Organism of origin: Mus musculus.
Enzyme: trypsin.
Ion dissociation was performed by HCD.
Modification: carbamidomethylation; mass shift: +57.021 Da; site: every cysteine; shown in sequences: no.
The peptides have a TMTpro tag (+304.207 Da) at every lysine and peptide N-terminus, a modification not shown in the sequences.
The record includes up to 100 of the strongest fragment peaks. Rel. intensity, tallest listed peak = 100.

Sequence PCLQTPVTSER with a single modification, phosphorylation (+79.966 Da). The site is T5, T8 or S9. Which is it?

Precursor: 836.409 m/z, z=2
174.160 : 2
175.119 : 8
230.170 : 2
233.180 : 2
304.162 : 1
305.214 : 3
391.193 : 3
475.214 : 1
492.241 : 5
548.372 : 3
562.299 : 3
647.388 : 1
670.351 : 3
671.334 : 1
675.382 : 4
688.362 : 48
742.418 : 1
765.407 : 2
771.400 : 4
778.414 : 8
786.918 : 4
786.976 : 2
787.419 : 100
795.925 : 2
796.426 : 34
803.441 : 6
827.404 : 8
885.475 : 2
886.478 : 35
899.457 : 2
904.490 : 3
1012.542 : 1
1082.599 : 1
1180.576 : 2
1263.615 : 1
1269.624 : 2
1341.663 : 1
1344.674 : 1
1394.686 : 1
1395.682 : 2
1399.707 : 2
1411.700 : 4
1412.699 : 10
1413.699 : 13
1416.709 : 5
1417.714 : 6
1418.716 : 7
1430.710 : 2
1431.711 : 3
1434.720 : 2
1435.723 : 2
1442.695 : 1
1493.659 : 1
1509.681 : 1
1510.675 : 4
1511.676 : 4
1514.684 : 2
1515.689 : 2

It sits on T5: PCLQT(ph)PVTSER. ion(s): y4 at 492.241, y6 at 688.362 and b7 at 1180.576 | fits: T5 | does not fit: T8. It is T5, and not S9, that fits y3 at 391.193, y4 at 492.241 and y6 at 688.362.

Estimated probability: 0.99
Peak identities: 175.119 [y1], 304.162 [y2], 305.214 [intact tag], 391.193 [y3], 475.214 [y4-17], 492.241 [y4], 562.299 [b2], 647.388 [a3], 670.351 [y6-18], 671.334 [y6-17], 675.382 [b3], 688.362 [y6], 771.400 [y7-98], 787.419 [precursor-98^2], 803.441 [b4], 827.404 [precursor-18^2], 886.478 [b5-98], 899.457 [y8-98], 1012.542 [y9-98], 1082.599 [b7-98], 1180.576 [b7], 1263.615 [b8-18]